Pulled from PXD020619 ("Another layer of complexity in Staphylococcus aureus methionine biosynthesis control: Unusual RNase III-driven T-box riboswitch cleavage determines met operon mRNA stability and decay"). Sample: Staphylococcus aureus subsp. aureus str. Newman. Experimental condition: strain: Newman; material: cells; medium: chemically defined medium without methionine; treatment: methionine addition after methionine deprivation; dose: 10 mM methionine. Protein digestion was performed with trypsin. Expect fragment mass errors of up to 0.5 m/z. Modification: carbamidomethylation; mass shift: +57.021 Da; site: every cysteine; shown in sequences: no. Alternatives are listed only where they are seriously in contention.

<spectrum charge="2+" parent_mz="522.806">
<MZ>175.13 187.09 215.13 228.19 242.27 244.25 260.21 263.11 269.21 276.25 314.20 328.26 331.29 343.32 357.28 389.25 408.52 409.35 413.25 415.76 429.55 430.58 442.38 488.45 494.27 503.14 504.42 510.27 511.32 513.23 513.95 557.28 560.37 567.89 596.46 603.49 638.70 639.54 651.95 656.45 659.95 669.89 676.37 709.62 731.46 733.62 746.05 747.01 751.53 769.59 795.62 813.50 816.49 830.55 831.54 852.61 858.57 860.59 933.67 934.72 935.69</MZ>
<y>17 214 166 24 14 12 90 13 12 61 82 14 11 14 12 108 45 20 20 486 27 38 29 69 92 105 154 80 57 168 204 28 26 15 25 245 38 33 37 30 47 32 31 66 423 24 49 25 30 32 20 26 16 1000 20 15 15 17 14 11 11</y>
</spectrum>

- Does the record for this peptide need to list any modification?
  No modifications to list.

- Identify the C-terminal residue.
  Arginine (R)

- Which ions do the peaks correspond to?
  276.25 y2 +TR; 389.25 y3 +L; 488.45 y4 +V; 603.49 y5 +D; 731.46 y6 +Q; 830.55 y7 +V; 415.76 y7^2+; 215.13 b2 +TI; 314.20 b3 +V; 442.38 b4 +Q; 557.28 b5 +D; 656.45 b6 +V; 769.59 b7 +L; 813.50 y7-NH3; 751.53 b7-H2O; 187.09 a2; 513.95 parent-H2O^2+; 831.54 y7 M+1

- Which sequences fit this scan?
  * TIVQDVLTR [99%]

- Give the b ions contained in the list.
  b2, b3, b4, b5, b6 and b7.

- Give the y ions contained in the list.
  y2, y3, y4, y5, y6 and y7.

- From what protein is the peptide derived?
  Uncharacterized protein (NWMN_0341, A0A0H3K672), residues 72 to 80.